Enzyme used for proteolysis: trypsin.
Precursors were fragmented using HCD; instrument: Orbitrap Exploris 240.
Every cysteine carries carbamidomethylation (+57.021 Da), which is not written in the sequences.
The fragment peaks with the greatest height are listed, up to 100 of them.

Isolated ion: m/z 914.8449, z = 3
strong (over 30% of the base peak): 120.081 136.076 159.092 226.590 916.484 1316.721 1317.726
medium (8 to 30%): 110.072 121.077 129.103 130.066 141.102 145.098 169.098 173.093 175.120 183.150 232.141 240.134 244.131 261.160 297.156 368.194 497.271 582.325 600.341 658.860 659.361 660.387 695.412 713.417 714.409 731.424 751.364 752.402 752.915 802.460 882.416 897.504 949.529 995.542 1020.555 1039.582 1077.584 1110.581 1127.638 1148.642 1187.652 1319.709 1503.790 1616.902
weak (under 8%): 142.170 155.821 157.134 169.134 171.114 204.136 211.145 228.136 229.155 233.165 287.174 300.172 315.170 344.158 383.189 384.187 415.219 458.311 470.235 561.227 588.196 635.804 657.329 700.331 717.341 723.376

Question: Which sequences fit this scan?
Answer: TAAATALLLSDVIWPAAGAFAAMALLGR (0.99)

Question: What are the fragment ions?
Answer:
- 175.120: y1
- 232.141: y2
- 458.311: y4
- 660.387: y6
- 731.424: y7
- 802.460: y8
- 949.529: y9
- 1020.555: y10
- 1077.584: y11
- 1148.642: y12
- 1316.721: y14
- 658.860: y14 2+
- 173.093: b2
- 244.131: b3
- 315.170: b4
- 600.341: b7
- 713.417: b8
- 1127.638: b12
- 714.409: y7-NH3
- 297.156: b4-H2O
- 582.325: b7-H2O
- 695.412: b8-H2O
- 145.098: a2
- 287.174: a4
- 141.102: internal PA-CO
- 169.098: internal PA
- 171.114: internal LG
- 240.134: internal PAA
- 300.172: internal IW
- 368.194: internal PAAGA
- 415.219: internal LSDV
- 120.081: Imm-F
- 159.092: Imm-W
- 659.361: y14 2+ isotope
- 1317.726: y14 isotope

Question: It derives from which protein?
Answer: HPP transmembrane region domain-containing protein (Q8LAK4), residues 84 to 111 (not unique: other genes encoding it, 2).